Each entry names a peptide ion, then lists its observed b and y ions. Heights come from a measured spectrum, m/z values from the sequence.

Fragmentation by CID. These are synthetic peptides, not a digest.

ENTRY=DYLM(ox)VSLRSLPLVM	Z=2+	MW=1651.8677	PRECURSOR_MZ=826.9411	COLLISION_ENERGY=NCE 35
249.13,2 [y2+];
392.18,1 [b3+];
459.26,42 [y4+];
539.22,1 [b4+];
541.27,1 [b9++];
572.35,3 [y5+];
597.81,3 [b10++];
638.29,3 [b5+];
646.34,7 [b11++];
659.38,2 [y6+];
687.90,3 [y12++];
702.88,17 [b12++];
725.32,1 [b6+];
752.42,29 [b13++];
815.48,2 [y7+];
928.56,1 [y8+];
994.50,4 [b8+];
1015.60,3 [y9+];
1081.53,5 [b9+];
1114.67,1 [y10+];
1194.62,100 [b10+];
1404.76,3 [b12+]
//

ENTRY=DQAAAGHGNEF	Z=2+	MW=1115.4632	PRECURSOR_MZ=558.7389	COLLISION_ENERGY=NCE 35
166.09,7 [y1+];
244.09,31 [b2+];
295.13,3 [y2+];
315.13,25 [b3+];
386.17,17 [b4+];
401.68,2 [y8++];
411.68,4 [b9++];
437.20,2 [y9++];
457.20,21 [b5+];
466.19,4 [y4+];
476.20,100 [b10++];
501.23,4 [y10++];
514.23,5 [b6+];
603.25,2 [y5+];
651.28,4 [b7+];
660.27,36 [y6+];
708.31,6 [b8+];
731.31,39 [y7+];
802.35,36 [y8+];
822.35,19 [b9+];
873.38,51 [y9+];
951.39,41 [b10+]
//

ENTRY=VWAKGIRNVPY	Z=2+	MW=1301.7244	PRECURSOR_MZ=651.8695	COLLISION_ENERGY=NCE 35
279.13,52 [y2+];
286.15,17 [b2+];
357.19,13 [b3+];
378.20,2 [y3+];
463.27,6 [b8++];
473.78,8 [y8++];
485.29,3 [b4+];
492.25,1 [y4+];
509.30,22 [y9++];
512.81,18 [b9++];
542.31,4 [b5+];
561.33,45 [b10++];
602.34,21 [y10++];
761.43,10 [y6+];
811.49,6 [b7+];
818.45,62 [y7+];
925.54,9 [b8+];
946.55,17 [y8+];
1017.58,30 [y9+];
1024.61,100 [b9+];
1121.66,7 [b10+]
//

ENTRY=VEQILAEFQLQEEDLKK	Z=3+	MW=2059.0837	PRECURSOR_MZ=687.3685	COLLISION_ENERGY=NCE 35
229.12,7 [b2+];
357.18,9 [b3+];
470.26,6 [b4+];
503.32,3 [y4+];
565.81,1 [y9++];
583.34,7 [b5+];
632.36,2 [y5+];
639.34,4 [y10++];
654.38,5 [b6+];
703.86,11 [y11++];
739.38,34 [y12++];
761.40,1 [y6+];
795.92,46 [y13++];
852.46,41 [y14++];
916.49,100 [y15++];
930.49,1 [b8+];
957.50,5 [b16++];
981.01,11 [y16++]
//

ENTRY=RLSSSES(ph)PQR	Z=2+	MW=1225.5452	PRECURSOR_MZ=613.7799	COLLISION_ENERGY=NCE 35
175.12,2 [y1+];
270.19,7 [b2+];
303.18,3 [y2+];
357.22,4 [b3+];
400.23,100 [y3+];
435.67,2 [y7++];
444.26,3 [b4+];
531.29,4 [b5+];
535.73,7 [y9++];
567.23,10 [y4+];
660.33,17 [b6+];
783.30,2 [y6+];
827.33,4 [b7+];
870.34,2 [y7+];
924.38,1 [b8+];
957.37,6 [y8+];
1052.44,6 [b9+];
1070.45,2 [y9+]
//

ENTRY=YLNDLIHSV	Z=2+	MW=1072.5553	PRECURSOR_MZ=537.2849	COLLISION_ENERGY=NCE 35
205.12,3 [y2+];
277.15,27 [b2+];
342.18,23 [y3+];
391.20,8 [b3+];
399.21,2 [y7++];
435.23,2 [b7++];
455.26,21 [y4+];
455.75,7 [y8++];
478.75,10 [b8++];
506.22,12 [b4+];
568.35,11 [y5+];
619.31,10 [b5+];
683.37,15 [y6+];
732.39,9 [b6+];
797.42,100 [y7+];
869.45,6 [b7+];
910.50,5 [y8+];
956.48,1 [b8+]
//

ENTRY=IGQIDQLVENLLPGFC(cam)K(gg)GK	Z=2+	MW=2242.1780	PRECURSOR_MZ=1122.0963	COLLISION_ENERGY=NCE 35
446.27,2 [y3+];
527.28,2 [b5+];
567.31,2 [y9++];
606.30,3 [y4+];
655.34,1 [b6+];
753.37,2 [y5+];
768.43,2 [b7+];
794.93,1 [y13++];
810.39,4 [y6+];
867.49,5 [b8+];
907.45,100 [y7+];
916.47,1 [y15++];
973.01,1 [y16++];
996.54,3 [b9+];
1020.53,16 [y8+];
1037.04,2 [y17++];
1049.04,1 [b18++];
1065.55,3 [y18++];
1110.58,2 [b10+];
1133.61,3 [y9+];
1223.66,16 [b11+];
1247.66,6 [y10+];
1336.75,21 [b12+];
1376.70,8 [y11+];
1475.77,6 [y12+];
1588.85,2 [y13+];
1716.91,1 [y14+];
1831.94,1 [y15+]
//